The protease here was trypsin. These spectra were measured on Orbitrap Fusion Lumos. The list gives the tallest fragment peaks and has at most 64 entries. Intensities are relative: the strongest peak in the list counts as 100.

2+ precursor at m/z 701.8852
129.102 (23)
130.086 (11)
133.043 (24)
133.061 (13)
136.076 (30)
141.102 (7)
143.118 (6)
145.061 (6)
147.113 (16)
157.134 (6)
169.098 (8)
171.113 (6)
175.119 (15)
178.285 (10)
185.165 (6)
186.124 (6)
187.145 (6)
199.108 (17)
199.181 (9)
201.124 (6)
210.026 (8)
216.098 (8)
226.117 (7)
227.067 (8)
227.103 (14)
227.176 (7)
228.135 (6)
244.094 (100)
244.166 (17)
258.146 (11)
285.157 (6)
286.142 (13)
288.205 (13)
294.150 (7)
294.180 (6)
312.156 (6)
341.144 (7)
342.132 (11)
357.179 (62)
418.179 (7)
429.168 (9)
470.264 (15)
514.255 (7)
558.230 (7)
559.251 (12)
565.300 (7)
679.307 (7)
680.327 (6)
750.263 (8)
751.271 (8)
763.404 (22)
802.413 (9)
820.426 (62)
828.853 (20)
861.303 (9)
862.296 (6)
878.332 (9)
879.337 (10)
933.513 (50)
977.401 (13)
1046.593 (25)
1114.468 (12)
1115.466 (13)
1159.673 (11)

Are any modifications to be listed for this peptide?
Negative.

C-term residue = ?
Residue: lysine (K).

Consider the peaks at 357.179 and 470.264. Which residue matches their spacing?
The gap amounts to 113.085; the matching residue is leucine or isoleucine (L/I) at residue mass 113.084.

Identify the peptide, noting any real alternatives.
DQLLLGPAYSTPK
Est. probability: 99%
Also possible: none close

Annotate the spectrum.
147.113 y1
244.166 y2
763.404 y7
820.426 y8
933.513 y9
1046.593 y10
1159.673 y11
244.094 b2
357.179 b3
470.264 b4
129.102 y1-H2O
130.086 y1-NH3
802.413 y8-H2O
227.067 b2-NH3
216.098 a2
141.102 int. PA-CO
143.118 int. LG-CO
169.098 int. PA
171.113 int. LG
199.108 int. TP
199.181 int. LL-CO
227.176 int. LL
286.142 int. STP
136.076 imm Y

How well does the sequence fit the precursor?
The m/z calculates to 701.8825, so the error is +3.9 ppm.

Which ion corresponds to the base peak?
The peak at m/z 244.094 comes from b2, that is, the first 2 residues (DQ), charge 1+.

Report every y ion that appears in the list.
y1, y2, y7, y8, y9, y10 and y11.

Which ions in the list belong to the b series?
b2, b3 and b4.